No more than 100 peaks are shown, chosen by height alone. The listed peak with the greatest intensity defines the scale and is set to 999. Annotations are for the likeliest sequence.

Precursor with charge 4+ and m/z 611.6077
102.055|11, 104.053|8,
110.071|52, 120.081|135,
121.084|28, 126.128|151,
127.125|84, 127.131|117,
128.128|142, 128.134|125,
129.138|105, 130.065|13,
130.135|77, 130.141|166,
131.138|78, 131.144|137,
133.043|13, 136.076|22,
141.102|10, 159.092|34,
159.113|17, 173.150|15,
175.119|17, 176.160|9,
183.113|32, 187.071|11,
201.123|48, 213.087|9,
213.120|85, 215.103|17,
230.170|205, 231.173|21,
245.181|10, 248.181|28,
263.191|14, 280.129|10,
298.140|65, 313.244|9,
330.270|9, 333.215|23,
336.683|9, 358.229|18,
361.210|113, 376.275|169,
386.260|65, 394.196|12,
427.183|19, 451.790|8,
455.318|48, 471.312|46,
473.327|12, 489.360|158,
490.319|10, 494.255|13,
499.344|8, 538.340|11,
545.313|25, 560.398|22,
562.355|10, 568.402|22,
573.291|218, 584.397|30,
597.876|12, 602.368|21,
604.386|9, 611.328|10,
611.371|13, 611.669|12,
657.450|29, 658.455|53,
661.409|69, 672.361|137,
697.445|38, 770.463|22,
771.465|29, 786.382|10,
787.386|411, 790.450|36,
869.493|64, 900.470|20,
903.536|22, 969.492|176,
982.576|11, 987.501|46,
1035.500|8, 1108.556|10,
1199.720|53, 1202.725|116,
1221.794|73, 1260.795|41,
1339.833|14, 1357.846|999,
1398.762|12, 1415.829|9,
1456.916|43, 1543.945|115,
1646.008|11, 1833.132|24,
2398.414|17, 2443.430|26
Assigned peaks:
m/z 376.275: y1 +K[+229.1629]
m/z 489.360: y2 +L
m/z 245.181: y2^2+
m/z 604.386: y3 +D
m/z 661.409: y4 +G
m/z 790.450: y5 +E
m/z 903.536: y6 +I
m/z 1260.795: y7 +K[+229.1629]
m/z 1357.846: y8 +P
m/z 1456.916: y9 +V
m/z 1543.945: y10 +S
m/z 361.210: b1 +[+229.1629]-M
m/z 573.291: b3 +PD
m/z 672.361: b4 +V
m/z 787.386: b5 +D
m/z 900.470: b6 +I
m/z 987.501: b7 +S
m/z 1339.833: y8-H2O
m/z 969.492: b7-H2O
m/z 333.215: a1
m/z 183.113: internal IS-H2O
m/z 187.071: internal EG
m/z 201.123: internal IS
m/z 213.087: internal PD
m/z 215.103: internal DV
m/z 427.183: internal PDVD
m/z 455.318: internal PK[+229.1629]
m/z 568.402: internal PK[+229.1629]I
m/z 697.445: internal PK[+229.1629]IE
m/z 869.493: internal PK[+229.1629]IEGD
m/z 102.055: imm. E
m/z 104.053: imm. M
m/z 230.170: cleaved tag
m/z 126.128: reporter
m/z 127.125: reporter
m/z 127.131: reporter
m/z 128.128: reporter
m/z 128.134: reporter
m/z 129.138: reporter
m/z 130.135: reporter
m/z 130.141: reporter
m/z 131.138: reporter
m/z 131.144: reporter
m/z 231.173: cleaved tag isotope
Putative peptide: [+229.1629]-MPDVDISVPK[+229.1629]IEGDLK[+229.1629] (0.99)
Mods: a TMT 6/10/11-plex tag on the N-terminus, a TMT 6/10/11-plex tag on K10 and a TMT 6/10/11-plex tag on K16
Monoisotopic mass: 2442.4012 Da
Share of listed intensity explained: 76%
Cleavages seen: 14 of 15
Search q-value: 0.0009
Order taken from the database: P2-D3

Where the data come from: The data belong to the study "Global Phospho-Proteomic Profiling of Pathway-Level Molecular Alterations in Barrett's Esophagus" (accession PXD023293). Sample species: Homo sapiens. Sample details: material: esophageal biopsy; multiplexed: Barrett's esophagus, paired adjacent normal and non-Barrett's control biopsies. Digestion protease: trypsin. Recorded on Q Exactive HF-X. The software merged each recognised isotope cluster into one peak at charge 1.